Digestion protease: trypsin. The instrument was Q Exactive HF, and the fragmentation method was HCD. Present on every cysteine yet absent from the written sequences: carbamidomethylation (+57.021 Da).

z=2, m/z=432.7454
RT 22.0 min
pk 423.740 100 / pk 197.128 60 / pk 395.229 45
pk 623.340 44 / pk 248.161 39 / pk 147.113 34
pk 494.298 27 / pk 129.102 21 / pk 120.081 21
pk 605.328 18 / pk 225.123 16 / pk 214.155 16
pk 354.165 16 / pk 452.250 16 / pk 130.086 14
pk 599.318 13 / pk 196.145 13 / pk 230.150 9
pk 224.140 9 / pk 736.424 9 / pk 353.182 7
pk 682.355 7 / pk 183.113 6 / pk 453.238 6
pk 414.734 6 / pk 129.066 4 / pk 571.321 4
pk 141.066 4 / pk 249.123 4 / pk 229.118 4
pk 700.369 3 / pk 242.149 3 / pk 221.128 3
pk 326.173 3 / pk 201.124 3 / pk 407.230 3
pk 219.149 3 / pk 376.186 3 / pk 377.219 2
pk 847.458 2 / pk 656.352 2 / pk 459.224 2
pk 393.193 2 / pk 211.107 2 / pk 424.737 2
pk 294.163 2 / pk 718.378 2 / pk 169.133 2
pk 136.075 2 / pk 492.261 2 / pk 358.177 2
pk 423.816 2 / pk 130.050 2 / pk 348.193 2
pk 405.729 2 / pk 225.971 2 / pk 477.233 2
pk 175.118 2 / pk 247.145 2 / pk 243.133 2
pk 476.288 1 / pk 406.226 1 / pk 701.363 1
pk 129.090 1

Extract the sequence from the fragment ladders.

A precursor at m/z 432.7454 with charge 2+ means a neutral mass of 863.476 Da.

y ladder from the C-terminus, baseline water + proton = 19.018:
y1 147.113: +128.095 = K
y2 248.161: +101.048 = T
y3 395.229: +147.068 = F
y4 494.298: +99.069 = V
y5 623.340: +129.042 = E
y6 736.424: +113.084 = L/I
How far from the last y ion to MH+? 128.06 = Q

Series: b; read from: N-terminus; start: a proton (1.007):
b2 242.149: +241.142 = a mass that would fit L/I + Q
b? 718.378: +476.229 = an unread stretch
Subtracting water and the last b ion from MH+: 128.09 = K

Result: QLEVFTK, 863.475 Da (calculated). Note that the steps do not separate L from I.

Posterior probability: 0.99
Fragment ions:
147.113: y1 +K
248.161: y2 +T
395.229: y3 +F
494.298: y4 +V
623.340: y5 +E
736.424: y6 +L
242.149: b2 +QL
718.378: b6
129.102: y1-H2O
130.086: y1-NH3
230.150: y2-H2O
377.219: y3-H2O
476.288: y4-H2O
605.328: y5-H2O
224.140: b2-H2O
225.123: b2-NH3
353.182: b3-H2O
354.165: b3-NH3
452.250: b4-H2O
453.238: b4-NH3
599.318: b5-H2O
700.369: b6-H2O
214.155: a2
423.740: prec-H2O²⁺
201.124: internal EV-CO
211.107: internal EV-H2O
219.149: internal VF-CO
221.128: internal FT-CO
229.118: internal EV
243.133: internal LE
247.145: internal VF
249.123: internal FT
348.193: internal VFT
358.177: internal EVF-H2O
376.186: internal EVF
477.233: internal EVFT
120.081: imm F